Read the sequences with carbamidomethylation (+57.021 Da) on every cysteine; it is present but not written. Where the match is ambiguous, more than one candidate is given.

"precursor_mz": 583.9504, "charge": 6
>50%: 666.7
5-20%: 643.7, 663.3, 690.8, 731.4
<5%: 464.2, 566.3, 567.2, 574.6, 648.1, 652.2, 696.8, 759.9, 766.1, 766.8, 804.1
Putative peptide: GIDFKEDGN[Deamidated]ILGHKLEYNYNSHNVYIMADK, probability 10%; or GIDFKEDGNILGHKLEYNYN[Deamidated]SHNVYIMADK, probability 10%; or GIDFKEDGNILGHKLEYNYNSHN[Deamidated]VYIMADK, probability 10%; or GIDFKEDGNILGHKLEYN[Deamidated]YNSHNVYIMADK, probability 10%
The peaks do not settle the modification site.
Neutral mass: 3497.659 Da
Explained peaks under the best match: none

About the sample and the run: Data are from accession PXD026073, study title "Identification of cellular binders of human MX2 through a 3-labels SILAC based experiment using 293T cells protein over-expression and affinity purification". The biological source of the sample is Homo sapiens. The sample: strain: 293T; material: cell lysate; extract: streptavidin affinity purification. The protease here was trypsin. Data acquired on LTQ Orbitrap Velos. Low-resolution MS/MS; allow 0.5 m/z on fragment masses.